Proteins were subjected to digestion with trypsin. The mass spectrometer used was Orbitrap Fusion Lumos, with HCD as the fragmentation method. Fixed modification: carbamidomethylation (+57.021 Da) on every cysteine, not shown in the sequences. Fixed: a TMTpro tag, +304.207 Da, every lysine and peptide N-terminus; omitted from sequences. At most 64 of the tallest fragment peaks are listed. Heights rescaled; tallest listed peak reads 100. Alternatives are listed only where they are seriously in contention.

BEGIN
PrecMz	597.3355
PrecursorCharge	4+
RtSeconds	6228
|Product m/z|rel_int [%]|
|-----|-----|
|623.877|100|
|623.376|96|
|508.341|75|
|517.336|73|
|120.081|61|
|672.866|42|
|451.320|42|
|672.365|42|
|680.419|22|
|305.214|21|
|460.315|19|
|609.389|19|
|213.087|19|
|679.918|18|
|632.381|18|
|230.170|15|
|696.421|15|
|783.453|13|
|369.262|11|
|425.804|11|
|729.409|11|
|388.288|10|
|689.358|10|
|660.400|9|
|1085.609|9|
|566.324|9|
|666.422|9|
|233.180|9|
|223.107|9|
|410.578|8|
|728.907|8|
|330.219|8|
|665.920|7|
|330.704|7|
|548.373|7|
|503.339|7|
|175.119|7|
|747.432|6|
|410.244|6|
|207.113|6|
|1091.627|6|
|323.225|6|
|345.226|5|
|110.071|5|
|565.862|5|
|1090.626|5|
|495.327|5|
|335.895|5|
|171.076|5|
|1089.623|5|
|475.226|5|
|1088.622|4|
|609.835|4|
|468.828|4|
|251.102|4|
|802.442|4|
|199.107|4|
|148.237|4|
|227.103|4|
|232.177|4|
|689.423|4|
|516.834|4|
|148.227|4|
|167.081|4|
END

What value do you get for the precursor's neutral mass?
By the relation M = (m/z − 1.00728) × 4, M is 2385.313 Da.

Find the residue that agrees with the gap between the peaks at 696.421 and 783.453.
Gap: 87.032 | Match: serine (S) | Residue mass: 87.032

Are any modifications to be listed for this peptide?
Yes. Mods: phosphorylation on S3.

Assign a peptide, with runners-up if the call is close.
KLS(ph)NPDIFSSTGK
Est. probability: 99%

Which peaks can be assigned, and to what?
imm(F) 120.081, int. PD 213.087, tag ion 305.214, b1^2 369.262, b2^2 425.804, y1 451.320, b3-H3PO4^2 460.315, y2 508.341, b4-H3PO4^2 517.336, b5-H3PO4^2 565.862, b4^2 566.324, y3 609.389, b6-H3PO4^2 623.376, b6-H3PO4^2 isotope 623.877, b6^2 672.365, b6^2 isotope 672.866, b7-H3PO4^2 679.918, b7-H3PO4^2 isotope 680.419, y4 696.421, b7^2 728.907, b7^2 isotope 729.409, y5 783.453, b8^2 802.442

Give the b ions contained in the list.
b1, b2, b4, b6, b7 and b8.

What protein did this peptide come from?
Microtubule-associated serine/threonine-protein kinase 2 (MAST2, Q6P0Q8), residues 72 to 84.

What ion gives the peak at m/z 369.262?
Identity of m/z 369.262: b1^2 - the first residue (K), charge 2+.

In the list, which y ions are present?
y1, y2, y3, y4 and y5.